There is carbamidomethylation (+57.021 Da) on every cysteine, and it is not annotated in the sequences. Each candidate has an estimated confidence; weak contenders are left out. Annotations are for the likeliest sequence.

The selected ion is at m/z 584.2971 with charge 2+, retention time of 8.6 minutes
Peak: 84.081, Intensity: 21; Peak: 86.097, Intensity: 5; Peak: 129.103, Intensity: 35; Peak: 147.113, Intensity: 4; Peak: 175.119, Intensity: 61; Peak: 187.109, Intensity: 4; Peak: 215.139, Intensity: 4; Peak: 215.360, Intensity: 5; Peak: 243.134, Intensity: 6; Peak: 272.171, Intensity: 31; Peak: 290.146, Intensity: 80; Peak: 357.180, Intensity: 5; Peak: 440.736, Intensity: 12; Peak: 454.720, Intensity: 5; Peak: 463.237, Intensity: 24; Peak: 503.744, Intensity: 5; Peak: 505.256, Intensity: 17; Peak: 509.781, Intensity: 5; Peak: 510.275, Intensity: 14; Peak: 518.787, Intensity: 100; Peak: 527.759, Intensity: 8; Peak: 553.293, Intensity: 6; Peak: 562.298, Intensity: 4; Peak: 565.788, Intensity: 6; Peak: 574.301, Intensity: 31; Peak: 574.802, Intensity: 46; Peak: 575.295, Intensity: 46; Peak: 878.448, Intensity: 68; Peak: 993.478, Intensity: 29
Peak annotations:
y1 +R	175.119
y2 +D	290.146
y7++	463.237
y8++ +E	527.759
b2 +IE	243.134
b3 +N	357.180
b7	878.448
b8 +D	993.478
y7-NH3++	454.720
a2	215.139
prec-H2O++	575.295
immonium L/I	86.097
Rank 1: IENIHRDDR (0.98)
Mods: none
Elemental formula: C47H78N18O17
Error: +0.4 ppm
Explained intensity: 50%
From protein: Ig-like domain-containing protein (100118902, A0A7M7G251)
Position in protein: 196-204
Species: Nasonia vitripennis
Measured neutral mass: 1166.580 Da

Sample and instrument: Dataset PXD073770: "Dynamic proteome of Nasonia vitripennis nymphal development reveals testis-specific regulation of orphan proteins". Derived from Nasonia vitripennis. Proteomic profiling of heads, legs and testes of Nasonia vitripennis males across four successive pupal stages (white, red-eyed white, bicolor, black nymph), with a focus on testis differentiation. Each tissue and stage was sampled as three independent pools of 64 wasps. The sample was digested using trypsin. Analysis was carried out on Q Exactive HF.